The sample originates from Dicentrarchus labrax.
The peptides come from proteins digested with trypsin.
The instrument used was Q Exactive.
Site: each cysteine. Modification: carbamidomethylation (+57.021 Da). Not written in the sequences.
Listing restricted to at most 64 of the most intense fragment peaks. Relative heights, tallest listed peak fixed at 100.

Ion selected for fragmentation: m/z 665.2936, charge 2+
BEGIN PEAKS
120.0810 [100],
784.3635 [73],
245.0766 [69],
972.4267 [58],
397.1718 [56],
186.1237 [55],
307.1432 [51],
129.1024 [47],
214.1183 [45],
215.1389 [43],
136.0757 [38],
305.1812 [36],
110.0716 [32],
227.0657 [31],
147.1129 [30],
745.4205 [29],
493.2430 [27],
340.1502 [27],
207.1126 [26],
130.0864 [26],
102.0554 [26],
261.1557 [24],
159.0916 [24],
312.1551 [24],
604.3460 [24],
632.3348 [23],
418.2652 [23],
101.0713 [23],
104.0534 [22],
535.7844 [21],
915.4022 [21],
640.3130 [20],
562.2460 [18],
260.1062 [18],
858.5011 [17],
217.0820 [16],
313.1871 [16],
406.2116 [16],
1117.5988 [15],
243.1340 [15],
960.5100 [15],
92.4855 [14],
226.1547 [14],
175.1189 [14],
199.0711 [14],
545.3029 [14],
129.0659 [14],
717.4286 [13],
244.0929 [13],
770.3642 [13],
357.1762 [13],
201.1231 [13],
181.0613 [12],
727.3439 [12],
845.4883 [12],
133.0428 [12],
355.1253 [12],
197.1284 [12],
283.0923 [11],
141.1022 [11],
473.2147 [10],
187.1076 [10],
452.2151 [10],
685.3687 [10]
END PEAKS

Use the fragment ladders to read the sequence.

The 2+ precursor at m/z 665.2936 corresponds to a neutral mass of 1328.573 Da.

In the y series, reading runs from the C-terminus and begins at water plus a proton (19.018):
y1 147.1129: +128.0951 = K
y2 307.1432: +160.0303 = C(+57.02)
y3 406.2116: +99.0684 = V
y4 493.2430: +87.0314 = S
y5 640.3130: +147.0700 = F
y6 727.3439: +87.0309 = S
y7 784.3635: +57.0196 = G
y8 915.4022: +131.0387 = M
y9 972.4267: +57.0245 = G
How far from the last y ion to MH+? 357.15 = an open gap

What the steps support is <357.15>GMGSFSVCK; they leave the rest open.

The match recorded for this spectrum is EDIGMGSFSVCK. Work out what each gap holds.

- EDI: calculated 357.154, observed 357.15
Total: 1328.574 Da calculated, 1328.573 Da from the precursor.

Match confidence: 0.99
Annotated peaks:
mz,ion
102.0554,a1
104.0534,imm. M
120.0810,imm. F
129.1024,y1-H2O
130.0864,y1-NH3
133.0428,imm. C(cam)
147.1129,y1
187.1076,int(SV)
217.0820,a2
227.0657,b2-H2O
245.0766,b2
260.1062,int(VC)
307.1432,y2
340.1502,b3-H2O
397.1718,b4-H2O
406.2116,y3
493.2430,y4
640.3130,y5
727.3439,y6
784.3635,y7
915.4022,y8
972.4267,y9
Likely also present: LEQDQLWIGTK (2+, m/z 665.85): b2 243.1340, y3 305.1812, y4 418.2652, y5 604.3460, y6 717.4286, y7 845.4883, y8 960.5100